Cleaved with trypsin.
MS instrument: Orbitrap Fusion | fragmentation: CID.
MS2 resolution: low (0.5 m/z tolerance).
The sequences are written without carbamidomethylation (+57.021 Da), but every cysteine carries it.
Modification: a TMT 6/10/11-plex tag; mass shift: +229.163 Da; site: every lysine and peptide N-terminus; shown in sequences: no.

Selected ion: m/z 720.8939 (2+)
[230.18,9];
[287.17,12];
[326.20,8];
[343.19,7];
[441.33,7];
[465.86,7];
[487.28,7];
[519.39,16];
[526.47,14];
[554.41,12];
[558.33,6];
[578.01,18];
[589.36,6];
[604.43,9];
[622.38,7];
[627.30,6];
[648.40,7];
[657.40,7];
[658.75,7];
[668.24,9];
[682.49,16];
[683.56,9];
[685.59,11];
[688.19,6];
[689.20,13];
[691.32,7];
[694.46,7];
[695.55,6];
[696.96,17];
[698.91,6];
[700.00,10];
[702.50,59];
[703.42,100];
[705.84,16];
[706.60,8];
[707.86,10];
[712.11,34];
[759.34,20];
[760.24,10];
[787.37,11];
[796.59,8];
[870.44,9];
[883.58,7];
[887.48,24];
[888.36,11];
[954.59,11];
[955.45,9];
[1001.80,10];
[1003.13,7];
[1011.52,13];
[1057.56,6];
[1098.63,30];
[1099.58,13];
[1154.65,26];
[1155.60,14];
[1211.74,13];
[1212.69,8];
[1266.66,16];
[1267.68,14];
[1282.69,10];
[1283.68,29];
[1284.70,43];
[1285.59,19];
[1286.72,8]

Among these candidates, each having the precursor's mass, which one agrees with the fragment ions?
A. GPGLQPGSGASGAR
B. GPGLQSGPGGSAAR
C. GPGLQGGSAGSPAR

Best fit: C
How many b and y ions match? 10 for A, 10 for B and 19 for C.

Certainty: near certain, 99%
Matched peaks: b1 = 287.17 | y3-17 = 326.20 | y3 = 343.19 | b3 = 441.33 | y5 = 487.28 | a4 = 526.47 | b4 = 554.41 | y6 = 558.33 | y13(2+) = 578.01 | y7-18 = 627.30 | b5 = 682.49 | b5 M+1 = 683.56 | y8 = 702.50 | precursor-18(2+) = 712.11 | y9 = 759.34 | y9 M+1 = 760.24 | b7 = 796.59 | y10-17 = 870.44 | b8 = 883.58 | y10 = 887.48 | y10 M+1 = 888.36 | b9 = 954.59 | b10 = 1011.52 | y12 = 1057.56 | b11 = 1098.63 | b11 M+1 = 1099.58 | y13 = 1154.65 | y13 M+1 = 1155.60 | b13 = 1266.66 | b13 M+1 = 1267.68